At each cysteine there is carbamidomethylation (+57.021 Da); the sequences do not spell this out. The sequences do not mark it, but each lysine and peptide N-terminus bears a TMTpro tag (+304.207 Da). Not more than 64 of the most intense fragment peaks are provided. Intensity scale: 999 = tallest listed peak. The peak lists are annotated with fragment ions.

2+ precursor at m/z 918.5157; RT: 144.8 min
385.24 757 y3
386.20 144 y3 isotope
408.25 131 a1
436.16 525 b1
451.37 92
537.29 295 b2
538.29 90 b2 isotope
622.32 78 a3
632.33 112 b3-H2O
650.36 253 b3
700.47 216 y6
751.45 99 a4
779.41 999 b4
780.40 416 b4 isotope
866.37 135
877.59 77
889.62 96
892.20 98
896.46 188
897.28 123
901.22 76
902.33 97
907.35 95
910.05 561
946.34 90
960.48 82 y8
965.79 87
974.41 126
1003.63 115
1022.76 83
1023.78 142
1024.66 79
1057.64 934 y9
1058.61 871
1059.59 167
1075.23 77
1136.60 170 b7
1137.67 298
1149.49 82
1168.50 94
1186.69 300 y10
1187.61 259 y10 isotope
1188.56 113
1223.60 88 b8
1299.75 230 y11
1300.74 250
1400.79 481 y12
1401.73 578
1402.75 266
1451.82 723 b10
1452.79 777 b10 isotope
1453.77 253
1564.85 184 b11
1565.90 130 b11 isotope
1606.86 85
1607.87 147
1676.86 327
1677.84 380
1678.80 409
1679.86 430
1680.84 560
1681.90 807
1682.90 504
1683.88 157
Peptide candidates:
- MTIEPFISLDLPR (0.99)
Modified residues: only the fixed ones | Monoisotopic mass: 1835.0187 Da | Cleavages seen: 9 of 12 | Source protein: Tyrosine-protein phosphatase non-receptor type 13 (PTPN13, Q12923) | Protein positions: 546-558 | Observed mass: 1835.017 Da

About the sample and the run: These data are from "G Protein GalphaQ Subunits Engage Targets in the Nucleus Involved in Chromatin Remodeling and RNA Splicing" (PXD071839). Sample organism: Homo sapiens. Proteolytic enzyme: trypsin. Fragmentation by CID; spectra measured on Orbitrap Fusion. Fragment tolerance: 0.5 m/z.